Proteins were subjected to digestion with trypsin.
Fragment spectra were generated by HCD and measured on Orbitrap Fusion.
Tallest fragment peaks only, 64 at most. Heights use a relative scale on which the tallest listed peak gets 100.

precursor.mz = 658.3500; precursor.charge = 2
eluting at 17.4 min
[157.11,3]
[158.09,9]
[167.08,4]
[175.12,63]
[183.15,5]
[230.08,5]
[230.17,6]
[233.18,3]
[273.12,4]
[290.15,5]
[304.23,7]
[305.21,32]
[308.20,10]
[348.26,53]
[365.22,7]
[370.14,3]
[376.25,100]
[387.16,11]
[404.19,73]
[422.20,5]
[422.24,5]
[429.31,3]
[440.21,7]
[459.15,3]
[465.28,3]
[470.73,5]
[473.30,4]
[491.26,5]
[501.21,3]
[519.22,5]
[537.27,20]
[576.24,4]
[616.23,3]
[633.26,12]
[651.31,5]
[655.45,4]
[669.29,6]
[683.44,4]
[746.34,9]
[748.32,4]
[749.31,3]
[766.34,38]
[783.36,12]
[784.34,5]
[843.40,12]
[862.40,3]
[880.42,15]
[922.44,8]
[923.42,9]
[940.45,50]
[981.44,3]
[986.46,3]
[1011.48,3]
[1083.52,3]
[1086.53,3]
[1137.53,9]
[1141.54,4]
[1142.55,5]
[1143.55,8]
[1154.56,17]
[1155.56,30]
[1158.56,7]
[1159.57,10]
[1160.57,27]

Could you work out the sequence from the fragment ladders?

The neutral mass calculated from the precursor m/z 658.3500 and charge 2+ is 1314.685 Da.

y ions read from the C-terminal end; the starting point is water plus a proton (19.018):
y1 175.12: +156.10 = R
y2 290.15: +115.03 = D
y3 404.19: +114.04 = N
y4 519.22: +115.03 = D
y5 576.24: +57.02 = G
y6 633.26: +57.02 = G
y7 746.34: +113.08 = L/I
y8 843.40: +97.06 = P
y9 940.45: +97.05 = P
What is left from the last y ion to MH+: 375.24 = A with the terminal +304.21

b series from the N-terminal end, starting value H+ (1.007):
b1 376.25: +375.24 = A with the terminal +304.21
b2 473.30: +97.05 = P
b4 683.44: +210.14 = a gap, perhaps L/I + P

The peptide [TMTpro]-APPLGGDNDR is the match, with a theoretical mass of 1314.685 Da. The ladders do not distinguish L from I.

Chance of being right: 99%
Assignments:
- y1, 175.12
- y2, 290.15
- y3, 404.19
- y4, 519.22
- y5, 576.24
- y6, 633.26
- y7, 746.34
- y8, 843.40
- y8++, 422.20
- y9, 940.45
- y9++, 470.73
- b1, 376.25
- b2, 473.30
- b4, 683.44
- y1-H2O, 157.11
- y1-NH3, 158.09
- y2-NH3, 273.12
- y3-NH3, 387.16
- y4-H2O, 501.21
- y6-NH3, 616.23
- y9-H2O, 922.44
- y9-NH3, 923.42
- a1, 348.26
- a4, 655.45
- internal DN, 230.08
- internal PPL, 308.20
- internal PPLG, 365.22
- internal PPLGG, 422.24
- internal PLGGD, 440.21
- internal PPLGGD, 537.27
- cleaved tag, 305.21